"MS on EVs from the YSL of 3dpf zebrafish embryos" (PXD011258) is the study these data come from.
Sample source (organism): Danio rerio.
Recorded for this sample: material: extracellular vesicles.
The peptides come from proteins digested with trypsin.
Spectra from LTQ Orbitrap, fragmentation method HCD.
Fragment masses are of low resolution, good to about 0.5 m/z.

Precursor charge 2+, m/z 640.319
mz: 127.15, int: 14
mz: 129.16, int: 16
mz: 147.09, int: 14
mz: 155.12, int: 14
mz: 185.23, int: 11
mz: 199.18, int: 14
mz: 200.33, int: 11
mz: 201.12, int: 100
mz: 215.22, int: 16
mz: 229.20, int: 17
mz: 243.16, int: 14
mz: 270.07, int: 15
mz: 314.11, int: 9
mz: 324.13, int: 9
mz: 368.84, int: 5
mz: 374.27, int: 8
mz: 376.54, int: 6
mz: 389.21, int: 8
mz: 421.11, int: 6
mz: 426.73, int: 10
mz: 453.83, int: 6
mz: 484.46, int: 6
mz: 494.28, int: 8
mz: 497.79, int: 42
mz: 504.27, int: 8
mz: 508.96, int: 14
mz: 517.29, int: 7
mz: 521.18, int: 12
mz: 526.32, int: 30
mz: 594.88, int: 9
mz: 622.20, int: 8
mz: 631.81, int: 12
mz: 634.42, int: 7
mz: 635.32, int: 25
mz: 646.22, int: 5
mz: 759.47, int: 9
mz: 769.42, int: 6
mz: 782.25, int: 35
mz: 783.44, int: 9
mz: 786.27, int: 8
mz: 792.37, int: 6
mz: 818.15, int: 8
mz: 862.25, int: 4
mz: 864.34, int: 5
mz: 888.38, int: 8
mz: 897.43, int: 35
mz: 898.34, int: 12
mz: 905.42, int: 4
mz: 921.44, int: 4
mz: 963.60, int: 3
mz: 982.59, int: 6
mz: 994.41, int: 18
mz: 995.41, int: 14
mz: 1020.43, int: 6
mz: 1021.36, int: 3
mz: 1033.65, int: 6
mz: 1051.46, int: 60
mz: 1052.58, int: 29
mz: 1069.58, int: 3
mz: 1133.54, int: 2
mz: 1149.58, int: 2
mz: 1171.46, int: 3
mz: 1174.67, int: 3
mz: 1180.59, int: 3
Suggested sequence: DIGPDFNFNLK
Match confidence: 99%
Modified residues: none; Formula: C59H86N14O18; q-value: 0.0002; Measured neutral mass: 1278.623 Da
Fragment annotation: 147.09 -> y1, 374.27 -> y3, 521.18 -> y4, 635.32 -> y5, 782.25 -> y6, 897.43 -> y7, 994.41 -> y8, 497.79 -> y8++, 1051.46 -> y9, 526.32 -> y9++, 229.20 -> b2, 1020.43 -> b9, 1133.54 -> b10, 243.16 -> y2-NH3, 504.27 -> y4-NH3, 517.29 -> y9-H2O++, 888.38 -> b8-H2O, 201.12 -> a2, 783.44 -> y6 M+1, 898.34 -> y7 M+1, 995.41 -> y8 M+1, 1021.36 -> b9 M+1, 1052.58 -> y9 M+1